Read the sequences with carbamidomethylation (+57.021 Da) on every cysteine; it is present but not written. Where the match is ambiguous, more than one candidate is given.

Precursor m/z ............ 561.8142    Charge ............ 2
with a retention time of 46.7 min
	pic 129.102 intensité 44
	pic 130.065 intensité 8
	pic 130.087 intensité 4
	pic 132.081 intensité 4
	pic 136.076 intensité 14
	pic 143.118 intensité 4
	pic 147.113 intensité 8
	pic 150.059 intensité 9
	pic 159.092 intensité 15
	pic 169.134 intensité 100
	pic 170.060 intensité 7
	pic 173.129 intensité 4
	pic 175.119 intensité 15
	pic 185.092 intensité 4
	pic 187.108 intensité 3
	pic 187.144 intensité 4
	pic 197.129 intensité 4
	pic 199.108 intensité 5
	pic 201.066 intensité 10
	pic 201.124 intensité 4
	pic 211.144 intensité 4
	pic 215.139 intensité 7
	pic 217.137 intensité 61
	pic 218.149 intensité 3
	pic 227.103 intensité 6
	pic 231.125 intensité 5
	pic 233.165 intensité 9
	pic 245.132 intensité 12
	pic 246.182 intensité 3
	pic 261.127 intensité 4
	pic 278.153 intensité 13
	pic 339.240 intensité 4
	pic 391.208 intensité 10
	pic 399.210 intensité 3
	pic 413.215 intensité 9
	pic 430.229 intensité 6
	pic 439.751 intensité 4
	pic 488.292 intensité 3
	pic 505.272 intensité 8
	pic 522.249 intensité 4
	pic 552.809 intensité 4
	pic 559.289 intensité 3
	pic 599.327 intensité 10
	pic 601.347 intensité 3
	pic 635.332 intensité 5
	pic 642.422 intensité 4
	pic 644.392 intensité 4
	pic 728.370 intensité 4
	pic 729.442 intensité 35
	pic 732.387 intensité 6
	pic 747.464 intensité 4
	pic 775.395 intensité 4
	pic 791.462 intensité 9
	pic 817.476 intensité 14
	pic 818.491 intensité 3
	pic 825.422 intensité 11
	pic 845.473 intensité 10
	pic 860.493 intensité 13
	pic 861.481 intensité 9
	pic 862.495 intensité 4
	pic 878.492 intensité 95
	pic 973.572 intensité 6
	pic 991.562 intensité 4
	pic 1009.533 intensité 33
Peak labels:
150.059 → y(1)
278.153 → y(2)
488.292 → y(4)
644.392 → y(5)
791.462 → y(6)
878.492 → y(7)
439.751 → y(7)²⁺
1009.533 → y(8)
505.272 → y(8)²⁺
245.132 → b(2)
635.332 → b(5)
732.387 → b(6)
845.473 → b(7)
973.572 → b(8)
261.127 → y(2)-NH3
217.137 → a(2)
817.476 → a(7)
552.809 → p-H2O²⁺
211.144 → PI internal
339.240 → PIK internal
391.208 → SFR internal
522.249 → MSFR internal
Candidate sequences: {"LMSFRPIKM": "99%"}
Modified residues: none
Molecular formula: C51H87N13O11S2
Monoisotopic mass: 1121.6089 Da
Bonds covered: 8 of 8
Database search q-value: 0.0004
Organism: Homo sapiens
Precursor neutral mass: 1121.614 Da

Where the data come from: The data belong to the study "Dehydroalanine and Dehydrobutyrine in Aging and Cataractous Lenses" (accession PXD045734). The sample originates from Homo sapiens. Sample details: material: lens fiber cells; extract: urea-soluble fraction; lens region: inner nucleus. Proteolysis: trypsin. Instrument: Q Exactive, HCD.